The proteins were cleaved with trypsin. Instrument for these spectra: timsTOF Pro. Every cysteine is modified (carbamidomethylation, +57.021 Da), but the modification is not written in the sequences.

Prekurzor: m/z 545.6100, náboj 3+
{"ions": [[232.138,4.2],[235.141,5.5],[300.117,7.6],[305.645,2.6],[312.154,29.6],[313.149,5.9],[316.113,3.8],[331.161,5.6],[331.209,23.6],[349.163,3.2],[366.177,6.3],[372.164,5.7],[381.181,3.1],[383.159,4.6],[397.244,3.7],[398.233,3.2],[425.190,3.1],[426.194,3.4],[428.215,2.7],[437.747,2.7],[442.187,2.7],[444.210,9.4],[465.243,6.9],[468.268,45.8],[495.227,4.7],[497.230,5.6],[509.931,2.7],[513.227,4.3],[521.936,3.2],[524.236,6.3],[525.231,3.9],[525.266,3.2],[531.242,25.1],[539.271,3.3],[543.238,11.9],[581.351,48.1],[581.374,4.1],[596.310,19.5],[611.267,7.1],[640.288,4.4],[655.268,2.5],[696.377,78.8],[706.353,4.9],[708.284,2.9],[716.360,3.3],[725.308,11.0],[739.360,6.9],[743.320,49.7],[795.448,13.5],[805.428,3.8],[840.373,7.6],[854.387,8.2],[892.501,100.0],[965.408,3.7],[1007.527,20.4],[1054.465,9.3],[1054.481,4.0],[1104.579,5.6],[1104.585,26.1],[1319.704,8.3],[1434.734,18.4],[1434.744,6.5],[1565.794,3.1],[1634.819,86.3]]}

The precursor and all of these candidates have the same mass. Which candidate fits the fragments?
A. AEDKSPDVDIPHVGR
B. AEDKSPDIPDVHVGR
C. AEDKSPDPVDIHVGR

C (AEDKSPDPVDIHVGR). Counting the matched b and y ions gives 14 for A, 14 for B and 19 for C.

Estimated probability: 0.99
Ion assignments: y2 (232.138); int SPD (300.117); b6-H2O^2 (305.645); int DPV (312.154); int DKS-H2O (313.149); b3 (316.113); int DKS (331.161); y3 (331.209); int DIH (366.177); b7^2 (372.164); b4-H2O (426.194); int DKSP (428.215); y8-H2O^2 (437.747); b4 (444.210); int VDIH (465.243); y4 (468.268); b5-H2O (513.227); int PDPVD (524.236); b5 (531.242); y5 (581.351); y11^2 (596.310); b6-NH3 (611.267); y6 (696.377); b7-H2O (725.308); b7 (743.320); y7 (795.448); b8 (840.373); y8 (892.501); y9 (1007.527); b10 (1054.465); y10 (1104.579); y12 (1319.704); y13 (1434.734); parent (1634.819)